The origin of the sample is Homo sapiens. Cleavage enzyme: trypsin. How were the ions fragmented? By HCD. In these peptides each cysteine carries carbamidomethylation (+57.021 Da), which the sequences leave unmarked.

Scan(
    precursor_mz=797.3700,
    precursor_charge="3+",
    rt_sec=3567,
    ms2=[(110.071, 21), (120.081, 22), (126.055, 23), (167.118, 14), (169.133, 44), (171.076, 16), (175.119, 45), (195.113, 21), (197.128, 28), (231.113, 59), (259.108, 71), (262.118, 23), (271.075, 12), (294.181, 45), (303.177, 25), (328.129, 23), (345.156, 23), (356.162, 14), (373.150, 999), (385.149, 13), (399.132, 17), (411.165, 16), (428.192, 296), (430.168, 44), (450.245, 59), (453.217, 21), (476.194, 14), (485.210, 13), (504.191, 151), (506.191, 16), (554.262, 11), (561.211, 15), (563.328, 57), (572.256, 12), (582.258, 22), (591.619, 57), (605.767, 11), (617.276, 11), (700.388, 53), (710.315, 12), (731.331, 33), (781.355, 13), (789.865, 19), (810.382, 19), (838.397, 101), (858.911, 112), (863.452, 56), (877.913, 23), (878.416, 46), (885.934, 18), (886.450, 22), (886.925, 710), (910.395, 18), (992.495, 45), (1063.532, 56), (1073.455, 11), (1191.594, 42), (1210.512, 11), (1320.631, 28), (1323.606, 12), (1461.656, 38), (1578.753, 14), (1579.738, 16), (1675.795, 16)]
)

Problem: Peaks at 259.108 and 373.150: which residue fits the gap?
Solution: Between the peaks lies a gap of 114.042, matching asparagine (N), for which the residue mass is 114.043.

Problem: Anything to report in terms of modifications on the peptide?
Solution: Yes, namely cyclisation to pyroglutamate on the N-terminus.

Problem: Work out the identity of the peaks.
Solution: {"y1 +R": 175.119, "y2 +Q": 303.177, "y3 +F": 450.245, "y4 +L": 563.328, "y5 +H": 700.388, "y6 +Y": 863.452, "y7 +E": 992.495, "y8 +A": 1063.532, "y9 +Q": 1191.594, "y10 +E": 1320.631, "y12 +VC": 1579.738, "b2 +(pyro)-QF": 259.108, "b3 +N": 373.150, "b4 +M": 504.191, "b5 +I": 617.276, "y14-18(2+)": 878.416, "a2": 231.113, "a3": 345.156, "a4": 476.194, "internal-PP-28": 167.118, "internal-PV-28": 169.133, "internal-PP": 195.113, "internal-PV": 197.128, "internal-FN": 262.118, "internal-PPV": 294.181, "immonium H": 110.071, "immonium F": 120.081}

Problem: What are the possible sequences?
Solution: {"(pyro)-QFNMIPPVCEQAEYHLFQR": 0.99}

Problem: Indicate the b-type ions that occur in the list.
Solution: b2, b3, b4 and b5.

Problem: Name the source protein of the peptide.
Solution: Voltage-gated potassium channel subunit beta-1 (KCNAB1, Q14722), residues 256 to 274.

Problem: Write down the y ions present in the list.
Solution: y1, y2, y3, y4, y5, y6, y7, y8, y9, y10 and y12.

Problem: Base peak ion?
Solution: m/z 373.150 is identified as b3, representing the first 3 residues (QFN), charge 1+.